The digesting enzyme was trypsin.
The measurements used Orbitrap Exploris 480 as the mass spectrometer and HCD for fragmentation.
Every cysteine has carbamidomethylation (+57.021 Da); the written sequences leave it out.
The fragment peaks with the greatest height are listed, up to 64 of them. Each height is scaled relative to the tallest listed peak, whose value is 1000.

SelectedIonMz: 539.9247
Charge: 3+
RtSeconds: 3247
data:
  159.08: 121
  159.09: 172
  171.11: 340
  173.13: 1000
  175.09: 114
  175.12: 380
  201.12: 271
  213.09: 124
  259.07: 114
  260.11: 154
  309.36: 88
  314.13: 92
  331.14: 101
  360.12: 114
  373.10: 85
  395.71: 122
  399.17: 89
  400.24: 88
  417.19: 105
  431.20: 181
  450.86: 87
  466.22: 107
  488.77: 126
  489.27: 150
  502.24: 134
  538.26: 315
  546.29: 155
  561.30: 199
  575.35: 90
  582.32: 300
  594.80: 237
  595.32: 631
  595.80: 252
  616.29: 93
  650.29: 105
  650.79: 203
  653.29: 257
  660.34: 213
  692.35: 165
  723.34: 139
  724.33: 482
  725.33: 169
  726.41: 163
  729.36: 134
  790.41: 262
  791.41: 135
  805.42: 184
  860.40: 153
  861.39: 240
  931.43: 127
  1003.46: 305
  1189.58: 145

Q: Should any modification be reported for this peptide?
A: No.

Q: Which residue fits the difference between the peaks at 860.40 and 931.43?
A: The distance between the peaks is 71.03, which fits the residue mass of alanine (A), 71.04.

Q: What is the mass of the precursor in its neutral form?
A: By the relation M = (m/z − 1.00728) × 3, M is 1616.752 Da.

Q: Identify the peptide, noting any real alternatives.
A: VAMQWAAHANEAYR
Certainty: 0.99
Other possibilities: none

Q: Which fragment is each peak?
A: y(12)++ (724.33) | y(1) (175.12) | b(2) (171.11) | y(4) (538.26) | immonium W (159.09) | y(7) (860.40) | y(6) (723.34) | y(8) (931.43) | y(8)++ (466.22) | y(11)-NH3++ (650.29) | internal AMQ (331.14) | b(5) (616.29)

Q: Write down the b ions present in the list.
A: b2 and b5.

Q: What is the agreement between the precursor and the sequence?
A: Against the calculated m/z of 539.9245, the error is +0.3 ppm.

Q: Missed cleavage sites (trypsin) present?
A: The peptide contains none.